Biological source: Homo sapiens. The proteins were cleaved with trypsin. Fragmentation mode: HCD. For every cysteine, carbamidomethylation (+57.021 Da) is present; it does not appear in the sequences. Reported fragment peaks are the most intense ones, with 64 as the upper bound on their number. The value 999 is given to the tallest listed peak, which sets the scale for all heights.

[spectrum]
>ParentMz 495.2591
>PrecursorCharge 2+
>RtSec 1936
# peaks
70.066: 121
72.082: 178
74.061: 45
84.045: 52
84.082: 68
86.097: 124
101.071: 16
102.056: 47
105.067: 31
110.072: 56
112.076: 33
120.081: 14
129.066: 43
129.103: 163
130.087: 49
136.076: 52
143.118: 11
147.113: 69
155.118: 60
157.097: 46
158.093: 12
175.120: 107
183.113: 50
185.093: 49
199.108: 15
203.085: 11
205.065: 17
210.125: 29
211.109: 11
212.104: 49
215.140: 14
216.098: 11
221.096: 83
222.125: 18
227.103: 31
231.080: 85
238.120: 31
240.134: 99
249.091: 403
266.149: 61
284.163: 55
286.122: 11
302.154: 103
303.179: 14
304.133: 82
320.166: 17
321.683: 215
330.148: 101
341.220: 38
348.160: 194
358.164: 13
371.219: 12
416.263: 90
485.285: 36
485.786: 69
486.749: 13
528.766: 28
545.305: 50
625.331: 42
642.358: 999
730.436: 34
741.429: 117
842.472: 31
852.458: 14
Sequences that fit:
1) M[+15.9949]TVPEIQR 99%
Modified residues: oxidation on M1
Error: +2.5 ppm
Protein: ATP-dependent RNA helicase DHX33 (DHX33, Q9H6R0)
Residues: 429-436
Protein's organism: Homo sapiens
Observed mass: 988.504 Da
Residues the ladder does not order: none
Fragment ions:
* 70.07 = imm(P)
* 72.08 = imm(V)
* 74.06 = imm(T)
* 84.05 = imm(E-H2O)
* 86.10 = imm(L/I)
* 101.07 = imm(Q)
* 102.06 = imm(E)
* 158.09 = y1-NH3+
* 175.12 = y1+
* 185.09 = b2-CH4SO+
* 199.11 = internal PE-CO
* 221.10 = a2+
* 227.10 = internal PE
* 231.08 = b2-H2O+
* 249.09 = b2+
* 284.16 = b3-CH4SO+
* 303.18 = y2+
* 320.17 = a3+
* 321.68 = y5++
* 330.15 = b3-H2O+
* 348.16 = b3+
* 371.22 = y6++
* 416.26 = y3+
* 486.75 = p-NH3++
* 545.31 = y4+
* 625.33 = y5-NH3+
* 642.36 = y5+
* 741.43 = y6+
* 842.47 = y7+